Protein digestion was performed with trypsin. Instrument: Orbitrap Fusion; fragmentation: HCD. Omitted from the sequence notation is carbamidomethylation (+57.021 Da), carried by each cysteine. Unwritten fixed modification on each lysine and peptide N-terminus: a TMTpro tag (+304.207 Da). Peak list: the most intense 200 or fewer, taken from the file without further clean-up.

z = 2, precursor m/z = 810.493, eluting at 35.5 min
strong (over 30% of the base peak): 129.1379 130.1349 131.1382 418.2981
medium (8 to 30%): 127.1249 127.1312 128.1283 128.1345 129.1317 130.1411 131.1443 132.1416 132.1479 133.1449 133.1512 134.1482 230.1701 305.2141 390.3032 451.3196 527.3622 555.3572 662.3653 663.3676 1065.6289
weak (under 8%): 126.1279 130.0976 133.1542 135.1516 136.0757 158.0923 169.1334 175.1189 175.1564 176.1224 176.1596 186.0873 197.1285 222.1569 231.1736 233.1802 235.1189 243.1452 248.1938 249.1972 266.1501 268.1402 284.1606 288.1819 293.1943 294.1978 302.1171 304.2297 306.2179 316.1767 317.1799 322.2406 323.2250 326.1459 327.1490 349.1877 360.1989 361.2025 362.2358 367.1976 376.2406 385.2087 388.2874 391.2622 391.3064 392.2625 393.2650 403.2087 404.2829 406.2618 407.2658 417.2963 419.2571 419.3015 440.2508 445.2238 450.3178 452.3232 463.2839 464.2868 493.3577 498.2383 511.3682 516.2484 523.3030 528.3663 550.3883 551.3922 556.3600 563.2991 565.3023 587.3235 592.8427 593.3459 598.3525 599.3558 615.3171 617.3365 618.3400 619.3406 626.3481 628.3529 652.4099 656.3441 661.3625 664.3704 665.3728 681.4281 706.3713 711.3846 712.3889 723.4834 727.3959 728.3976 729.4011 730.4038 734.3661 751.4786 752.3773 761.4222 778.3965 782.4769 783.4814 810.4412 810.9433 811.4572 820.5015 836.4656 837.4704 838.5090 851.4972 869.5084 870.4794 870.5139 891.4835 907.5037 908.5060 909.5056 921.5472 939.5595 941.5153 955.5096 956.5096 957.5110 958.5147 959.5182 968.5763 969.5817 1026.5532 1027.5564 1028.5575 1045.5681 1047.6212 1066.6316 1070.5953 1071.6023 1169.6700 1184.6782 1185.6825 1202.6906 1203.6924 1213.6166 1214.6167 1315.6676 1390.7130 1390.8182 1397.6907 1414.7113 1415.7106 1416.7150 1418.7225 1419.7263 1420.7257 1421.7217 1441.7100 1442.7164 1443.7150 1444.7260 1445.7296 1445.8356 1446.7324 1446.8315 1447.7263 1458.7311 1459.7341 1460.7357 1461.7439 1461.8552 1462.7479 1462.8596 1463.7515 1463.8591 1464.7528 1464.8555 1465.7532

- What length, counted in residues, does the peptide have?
  It has 9 residues.

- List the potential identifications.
  IHPVSTMVK (0.99)

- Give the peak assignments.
  y1 451.3196 | y2 550.3883 | y3 681.4281 | y4 782.4769 | y5 869.5084 | y6 968.5763 | y7 1065.6289 | y8 1202.6906 | b1 418.2981 | b2 555.3572 | b3 652.4099 | b4 751.4786 | b4++ 376.2406 | b5 838.5090 | b6 939.5595 | b7 1070.5953 | b8 1169.6700 | y5-H2O 851.4972 | y7-H2O 1047.6212 | y8-H2O 1184.6782 | y8-H2O++ 592.8427 | b5-H2O 820.5015 | b6-H2O 921.5472 | a1 390.3032 | a2 527.3622 | a4 723.4834 | internal-PV-CO 169.1334 | internal-PV 197.1285 | internal-HP 235.1189 | internal-PVS-H2O 266.1501 | internal-PVS 284.1606 | internal-PVST 385.2087 | internal-PVSTM 516.2484 | internal-PVSTMV 615.3171 | cleaved tag 305.2141 | tag reporter 126.1279 | tag reporter 127.1249 | tag reporter 127.1312 | tag reporter 128.1283 | tag reporter 128.1345 | tag reporter 129.1317 | tag reporter 129.1379 | tag reporter 130.1349 | tag reporter 130.1411 | tag reporter 131.1382 | tag reporter 131.1443 | tag reporter 132.1416 | tag reporter 132.1479 | tag reporter 133.1449 | tag reporter 133.1512 | tag reporter 133.1542 | tag reporter 134.1482 | tag reporter 135.1516 | cleaved tag isotope 306.2179 | a1 isotope 391.3064 | b1 isotope 419.3015 | y1 isotope 452.3232 | a2 isotope 528.3663 | y2 isotope 551.3922 | b2 isotope 556.3600 | y8-H2O++ isotope 593.3459 | y4 isotope 783.4814 | y5 isotope 870.5139 | y6 isotope 969.5817 | y7 isotope 1066.6316 | b7 isotope 1071.6023 | y8-H2O isotope 1185.6825 | y8 isotope 1203.6924

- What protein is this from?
  L-lactate dehydrogenase B chain (Ldhb, P42123), residues 271 to 279.

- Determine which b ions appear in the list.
  b1, b2, b3, b4, b5, b6, b7 and b8.

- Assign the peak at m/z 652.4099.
  m/z 652.4099 is identified as b3, representing the first 3 residues (IHP), charge 1+.